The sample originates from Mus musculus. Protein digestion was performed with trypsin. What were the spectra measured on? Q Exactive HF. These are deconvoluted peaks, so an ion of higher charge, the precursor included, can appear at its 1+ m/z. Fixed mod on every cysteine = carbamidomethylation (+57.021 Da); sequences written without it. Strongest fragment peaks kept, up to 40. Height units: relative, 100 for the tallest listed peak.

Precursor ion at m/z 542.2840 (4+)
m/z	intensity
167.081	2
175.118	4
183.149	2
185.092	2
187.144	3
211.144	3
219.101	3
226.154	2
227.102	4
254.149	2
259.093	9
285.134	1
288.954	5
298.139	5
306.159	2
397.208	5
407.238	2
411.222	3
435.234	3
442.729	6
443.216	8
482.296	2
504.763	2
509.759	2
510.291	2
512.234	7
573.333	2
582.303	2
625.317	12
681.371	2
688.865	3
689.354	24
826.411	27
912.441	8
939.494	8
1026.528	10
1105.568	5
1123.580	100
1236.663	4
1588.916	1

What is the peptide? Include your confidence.
- LPEAVDFGTLPSLHFVHMR	almost certain, 99%

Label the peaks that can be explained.
internal-PS-18 167.081, y1 175.118, a2 183.149, internal-PS 185.092, b2 211.144, internal-PE 227.102, internal-HF 285.134, internal-PEA 298.139, y2 306.159, internal-PEAV 397.208, b4 411.222, internal-PSLH 435.234, y3 443.216, a5 482.296, y8-18^2 504.763, b5 510.291, internal-PEAVD 512.234, internal-PSLHF 582.303, b6 625.317, internal-PSLHFV 681.371, y12-18^2 688.865, y5 689.354, y6 826.411, b9-18 912.441, y7 939.494, y8 1026.528, y9-18 1105.568, y9 1123.580, y10 1236.663

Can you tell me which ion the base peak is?
m/z 1123.580, ion y9, the last 9 residues (PSLHFVHMR), charge 1+.